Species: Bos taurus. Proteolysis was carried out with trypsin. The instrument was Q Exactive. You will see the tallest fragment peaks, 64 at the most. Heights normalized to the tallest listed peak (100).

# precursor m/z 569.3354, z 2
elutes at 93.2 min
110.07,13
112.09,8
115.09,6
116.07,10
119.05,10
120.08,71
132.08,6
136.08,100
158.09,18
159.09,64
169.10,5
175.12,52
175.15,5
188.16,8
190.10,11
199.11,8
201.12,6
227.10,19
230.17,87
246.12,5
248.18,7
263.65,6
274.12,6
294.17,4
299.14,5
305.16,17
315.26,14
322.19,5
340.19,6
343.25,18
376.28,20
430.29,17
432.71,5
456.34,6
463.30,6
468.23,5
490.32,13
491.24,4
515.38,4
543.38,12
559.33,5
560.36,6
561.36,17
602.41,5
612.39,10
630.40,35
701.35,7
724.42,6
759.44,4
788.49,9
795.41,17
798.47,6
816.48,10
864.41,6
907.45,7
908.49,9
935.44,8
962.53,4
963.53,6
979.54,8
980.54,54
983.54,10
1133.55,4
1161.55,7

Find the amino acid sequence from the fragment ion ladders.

The precursor appears at m/z 569.3354 with charge 2+; its neutral mass is 1136.656 Da.

y series, read from the C-terminus, beginning at water plus a proton (19.018):
y1 175.12: +156.10 = R
y2 322.19: +147.07 = F
y? 795.41: +473.22 = residues left unassigned
Going from the last y ion to the whole peptide (MH+): 342.25 = L/I with the terminal +229.16

The b series is read from the N-terminus and starts from a proton (1.007):
b1 343.25: +342.24 = L/I with the terminal +229.16
b2 430.29: +87.04 = S
b4 630.40: +200.11 = perhaps L/I + S, or T + V (order unknown)
b5 816.48: +186.08 = W
The whole peptide (MH+ - H2O) lies 303.17 above the last b ion, matching perhaps F + R (order unknown)

Sequence with mass gaps: [+229.1629]-LS(200.11 Da)WFR. L is written for L/I.

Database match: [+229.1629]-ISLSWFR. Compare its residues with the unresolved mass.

200.11: LS, 200.116 by calculation
Its calculated mass is 1136.655 Da, and the precursor gives 1136.656.

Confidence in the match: very strong
Annotated peaks:
whole tag 230.17
immonium F 120.08
immonium W 159.09
y1 175.12
b4 630.40
b1 343.25
y1-17 158.09
b2 430.29
y2-17 305.16
y6 795.41
a1 315.26
b5 816.48
b4-18 612.39
a5 788.49
immonium R-17 112.09
b5-18 798.47
a4 602.41
y2 322.19
y3-17 491.24
a3 515.38